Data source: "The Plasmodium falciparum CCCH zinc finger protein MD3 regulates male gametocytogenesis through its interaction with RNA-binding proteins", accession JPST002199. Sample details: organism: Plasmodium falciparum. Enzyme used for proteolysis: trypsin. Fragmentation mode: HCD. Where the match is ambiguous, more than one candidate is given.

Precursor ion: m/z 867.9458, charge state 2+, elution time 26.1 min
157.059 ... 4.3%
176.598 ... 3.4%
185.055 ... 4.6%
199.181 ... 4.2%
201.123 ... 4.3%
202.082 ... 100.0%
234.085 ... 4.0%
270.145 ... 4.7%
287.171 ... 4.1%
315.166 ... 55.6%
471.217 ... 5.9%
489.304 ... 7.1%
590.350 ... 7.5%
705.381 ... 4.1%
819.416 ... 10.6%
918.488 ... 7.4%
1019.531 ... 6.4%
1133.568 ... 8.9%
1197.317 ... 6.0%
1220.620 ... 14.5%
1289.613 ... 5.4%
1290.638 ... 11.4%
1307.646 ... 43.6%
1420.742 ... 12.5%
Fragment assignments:
* 489.304 = y4
* 590.350 = y5
* 705.381 = y6
* 819.416 = y7
* 918.488 = y8
* 1019.531 = y9
* 1133.568 = y10
* 1220.620 = y11
* 1307.646 = y12
* 1420.742 = y13
* 202.082 = b2
* 315.166 = b3
* 1289.613 = y12-18
* 1290.638 = y12-17
* 185.055 = b2-17
* 287.171 = a3
* 201.123 = IS internal
Leading candidate: SNIISSNTVNDTTQIK
Probability: 99%
Formula: C71H123N21O29 | Calculated monoisotopic mass: 1733.8796 Da | Precursor mass error: -1.4 ppm | Backbone bonds with an ion: 11 of 15 | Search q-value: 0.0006 | Order not shown by the fragments: S1-N2, T13-K16